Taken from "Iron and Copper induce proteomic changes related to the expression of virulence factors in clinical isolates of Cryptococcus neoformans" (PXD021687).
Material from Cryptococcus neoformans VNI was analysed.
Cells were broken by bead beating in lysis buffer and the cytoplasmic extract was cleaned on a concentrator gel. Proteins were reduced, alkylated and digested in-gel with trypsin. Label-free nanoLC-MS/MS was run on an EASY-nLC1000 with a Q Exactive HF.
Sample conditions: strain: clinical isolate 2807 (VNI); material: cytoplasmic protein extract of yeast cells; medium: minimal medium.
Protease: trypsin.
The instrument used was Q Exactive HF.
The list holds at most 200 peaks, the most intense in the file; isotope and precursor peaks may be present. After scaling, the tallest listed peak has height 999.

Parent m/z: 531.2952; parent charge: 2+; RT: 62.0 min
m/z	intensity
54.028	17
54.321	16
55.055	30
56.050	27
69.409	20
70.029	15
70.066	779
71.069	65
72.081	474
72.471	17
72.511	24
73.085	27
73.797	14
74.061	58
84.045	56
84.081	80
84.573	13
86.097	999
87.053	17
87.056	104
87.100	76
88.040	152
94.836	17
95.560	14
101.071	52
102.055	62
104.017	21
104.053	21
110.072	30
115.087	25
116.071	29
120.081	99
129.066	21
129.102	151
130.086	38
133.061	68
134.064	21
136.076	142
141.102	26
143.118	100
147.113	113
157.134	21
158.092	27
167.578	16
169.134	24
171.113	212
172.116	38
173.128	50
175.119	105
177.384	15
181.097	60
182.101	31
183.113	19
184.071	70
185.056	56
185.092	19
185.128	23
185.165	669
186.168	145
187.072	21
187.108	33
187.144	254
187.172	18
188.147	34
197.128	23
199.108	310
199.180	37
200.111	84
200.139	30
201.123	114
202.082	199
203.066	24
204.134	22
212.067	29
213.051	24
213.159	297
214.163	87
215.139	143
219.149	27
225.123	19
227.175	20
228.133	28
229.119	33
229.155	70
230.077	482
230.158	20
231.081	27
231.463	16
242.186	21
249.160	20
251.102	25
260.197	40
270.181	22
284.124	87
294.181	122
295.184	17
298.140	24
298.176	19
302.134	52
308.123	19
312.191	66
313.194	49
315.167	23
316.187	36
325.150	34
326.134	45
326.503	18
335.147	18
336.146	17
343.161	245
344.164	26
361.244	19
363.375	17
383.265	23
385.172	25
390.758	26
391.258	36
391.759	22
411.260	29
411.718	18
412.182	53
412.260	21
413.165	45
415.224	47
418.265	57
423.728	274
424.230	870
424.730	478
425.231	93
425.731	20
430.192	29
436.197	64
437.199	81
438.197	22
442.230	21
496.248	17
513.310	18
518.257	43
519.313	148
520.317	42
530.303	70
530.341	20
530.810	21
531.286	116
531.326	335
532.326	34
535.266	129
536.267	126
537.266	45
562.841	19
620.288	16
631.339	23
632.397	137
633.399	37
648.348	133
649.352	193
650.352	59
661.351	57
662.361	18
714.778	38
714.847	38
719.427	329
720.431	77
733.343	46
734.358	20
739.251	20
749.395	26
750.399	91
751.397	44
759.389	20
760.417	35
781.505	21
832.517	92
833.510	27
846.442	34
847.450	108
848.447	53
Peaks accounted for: imm T 74.061, imm K-NH3 84.081, imm L/I 86.097, a1 87.056, imm L/I isotope 87.100, imm D 88.040, y1-H2O 129.102, y1-NH3 130.086, y1 147.113, a2 202.082, b2-H2O 212.067, b2-NH3 213.051, b2 230.077, b2 isotope 231.081, y2-H2O 242.186, y2 260.197, a3 315.167, b3-H2O 325.150, b3-NH3 326.134, b3 343.161, b3 isotope 344.164, y3 361.244, b4-H2O 412.182, b4-NH3 413.165, y4 418.265, b4 430.192, y5 519.313, y5 isotope 520.317, y6 632.397, y6 isotope 633.399, y7 719.427, y7 isotope 720.431, y8 832.517
Interpretation: NDLSITGTLK (confidence 0.99)
Calculated mass: 1060.5764 Da; Matched intensity: 28%; Protein match: LSM complex subunit LSm2 (CNAG_01666, J9W1B7); Protein's organism: Cryptococcus neoformans; Observed mass: 1060.576 Da; Residues the ladder does not order: N1-D2
Probably co-isolated: LVPTLVTC[+57.0215]R, charge 2, m/z 529.80; its peaks: y1 175.119, b2 213.159, y2 335.147, b4 411.260, y3 436.197, y4 535.266, y5 648.348, y6 749.395